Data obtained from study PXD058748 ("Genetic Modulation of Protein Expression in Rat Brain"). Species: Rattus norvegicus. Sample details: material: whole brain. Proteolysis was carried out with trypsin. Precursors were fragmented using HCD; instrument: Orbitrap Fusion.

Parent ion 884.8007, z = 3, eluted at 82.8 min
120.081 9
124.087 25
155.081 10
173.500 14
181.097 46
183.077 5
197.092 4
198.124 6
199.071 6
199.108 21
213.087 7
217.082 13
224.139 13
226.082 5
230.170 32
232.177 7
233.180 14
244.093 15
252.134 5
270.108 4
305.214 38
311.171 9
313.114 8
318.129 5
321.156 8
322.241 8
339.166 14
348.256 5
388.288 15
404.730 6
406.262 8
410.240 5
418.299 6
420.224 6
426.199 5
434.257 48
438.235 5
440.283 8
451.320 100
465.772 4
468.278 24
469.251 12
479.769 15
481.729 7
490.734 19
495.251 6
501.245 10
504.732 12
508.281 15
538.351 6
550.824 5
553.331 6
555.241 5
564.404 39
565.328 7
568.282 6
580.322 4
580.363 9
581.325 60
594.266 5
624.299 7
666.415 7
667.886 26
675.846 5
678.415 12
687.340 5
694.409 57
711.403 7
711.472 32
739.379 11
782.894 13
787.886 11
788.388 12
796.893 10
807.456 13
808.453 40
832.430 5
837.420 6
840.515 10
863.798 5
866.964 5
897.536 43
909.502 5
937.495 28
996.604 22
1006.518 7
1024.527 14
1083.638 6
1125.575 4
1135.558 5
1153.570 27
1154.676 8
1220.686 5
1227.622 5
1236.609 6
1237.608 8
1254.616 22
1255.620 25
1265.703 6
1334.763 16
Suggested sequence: (tmtpro)-EFLNESETPM(ox)ASVGEFLK(tmtpro)
How sure: 0.90
Modified residues: a TMTpro tag on the N-terminus, oxidation on M10 and a TMTpro tag on K18
Formula: C106[13C]14H188N22[15N]4O38S
Theoretical neutral mass: 2651.3650 Da
Precursor error: +5.8 ppm
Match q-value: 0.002
Protein: Polyamine oxidase (Paox, A0A8I6AEP5)
Organism: Rattus norvegicus
Measured neutral mass: 2651.380 Da
Peak labels: 120.081 = imm. F; 181.097 = int(TP-H2O); 199.071 = int(ES-H2O); 199.108 = int(TP); 217.082 = int(ES); 226.082 = int(NE-H2O); 244.093 = int(NE); 305.214 = cleaved tag; 318.129 = int(SET); 406.262 = a1; 434.257 = b1; 451.320 = y1; 553.331 = a2; 564.404 = y2; 581.325 = b2; 666.415 = a3; 694.409 = b3; 711.472 = y3; 808.453 = b4; 840.515 = y4; 897.536 = y5; 909.502 = a5; 937.495 = b5; 996.604 = y6; 1006.518 = b6-H2O; 1024.527 = b6; 1083.638 = y7; 1125.575 = a7; 1135.558 = b7-H2O; 1153.570 = b7; 1154.676 = y8; 1236.609 = b8-H2O; 1237.608 = b8-H2O M+1; 1254.616 = b8; 1255.620 = b8 M+1; 1334.763 = y10-CH4SO